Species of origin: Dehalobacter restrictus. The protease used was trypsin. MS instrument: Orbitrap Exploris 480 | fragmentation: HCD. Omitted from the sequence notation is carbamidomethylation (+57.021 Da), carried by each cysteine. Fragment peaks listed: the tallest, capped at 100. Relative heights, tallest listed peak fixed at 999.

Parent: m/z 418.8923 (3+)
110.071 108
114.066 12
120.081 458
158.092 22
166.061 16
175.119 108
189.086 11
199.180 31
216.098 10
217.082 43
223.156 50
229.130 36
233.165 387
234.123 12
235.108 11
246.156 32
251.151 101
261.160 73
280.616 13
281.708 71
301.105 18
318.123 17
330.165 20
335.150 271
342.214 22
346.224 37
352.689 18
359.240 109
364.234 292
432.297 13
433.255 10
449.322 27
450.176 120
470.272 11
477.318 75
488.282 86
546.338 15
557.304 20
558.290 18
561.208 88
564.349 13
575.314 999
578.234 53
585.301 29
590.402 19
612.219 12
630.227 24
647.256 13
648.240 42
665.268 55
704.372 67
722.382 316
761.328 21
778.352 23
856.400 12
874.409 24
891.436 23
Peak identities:
b3	364.234
y2	335.150
y3	450.176
immonium H	110.071
y1	175.119
y4-NH3	561.208
b4	477.318
y5	665.268
y4	578.234
y3-NH3^2+	217.082
y5-NH3	648.240
b3-H2O	346.224
a2	199.180
a4	449.322
y7-NH3	874.409
y6	778.352
y7	891.436
y1-NH3	158.092
y6-NH3	761.328
b5	590.402
y2-NH3	318.123
y5-H2O	647.256
y4-H2O^2+	280.616
Call: LLHILSQDCR [0.98]
Formula: C53H91N17O16S; Monoisotopic mass: 1253.6550 Da; Precursor error: +0.0 ppm; Share of listed intensity explained: 33%; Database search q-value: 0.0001; Protein: AsnC family transcriptional regulator (GQ588_09330, A0A857DJD6); Taxon: Dehalobacter restrictus; Precursor neutral mass: 1253.655 Da
Another precursor seems to contribute: LFSEIAR (2+, m/z 418.24): y2 246.156, b2 261.160, y3 359.240, y4 488.282, y5 575.314, y6 722.382